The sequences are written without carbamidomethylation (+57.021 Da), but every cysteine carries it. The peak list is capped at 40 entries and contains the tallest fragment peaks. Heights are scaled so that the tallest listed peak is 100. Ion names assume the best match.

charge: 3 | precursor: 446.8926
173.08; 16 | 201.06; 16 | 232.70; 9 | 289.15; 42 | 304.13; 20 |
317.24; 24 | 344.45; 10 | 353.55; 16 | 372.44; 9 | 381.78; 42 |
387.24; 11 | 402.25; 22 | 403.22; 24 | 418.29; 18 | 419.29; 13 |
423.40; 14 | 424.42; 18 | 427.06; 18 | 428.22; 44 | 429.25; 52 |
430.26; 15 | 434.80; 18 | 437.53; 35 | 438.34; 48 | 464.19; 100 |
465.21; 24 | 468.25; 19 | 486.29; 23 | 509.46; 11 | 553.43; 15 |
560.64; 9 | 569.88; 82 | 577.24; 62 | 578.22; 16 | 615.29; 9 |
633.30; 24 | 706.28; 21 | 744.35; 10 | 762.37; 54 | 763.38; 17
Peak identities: {"y2+": 304.13, "y3+": 464.19, "y3++": 232.70, "y4+": 577.24, "y4++": 289.15, "y5+": 706.28, "y5++": 353.55, "y6++": 427.06, "y9++": 569.88, "b2+": 201.06, "b5+": 486.29, "b6+": 633.30, "b6++": 317.24, "b7+": 762.37, "b7++": 381.78, "b8++": 438.34, "y6-H2O++": 418.29, "b5-H2O+": 468.25, "b6-H2O+": 615.29, "b7-H2O+": 744.35, "b8-H2O++": 429.25, "b9-H2O++": 509.46, "a2+": 173.08, "y3+ 13C": 465.21, "y4+ 13C": 578.22, "b7+ 13C": 763.38}
ID: SIATLFELCER
Match confidence: 99%
Mods: only the fixed ones
Formula: C58H95N15O19S
Calculated mass: 1337.6649 Da
Mass error: -6.7 ppm
Intensity explained: 75%
Backbone bonds with an ion: 6 of 10
Observed mass: 1337.656 Da

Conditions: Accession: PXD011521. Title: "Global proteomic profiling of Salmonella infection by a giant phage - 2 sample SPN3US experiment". For digestion, trypsin was used. Mass spectrometer: LTQ Orbitrap Velos. MS2 resolution: low (0.5 m/z tolerance).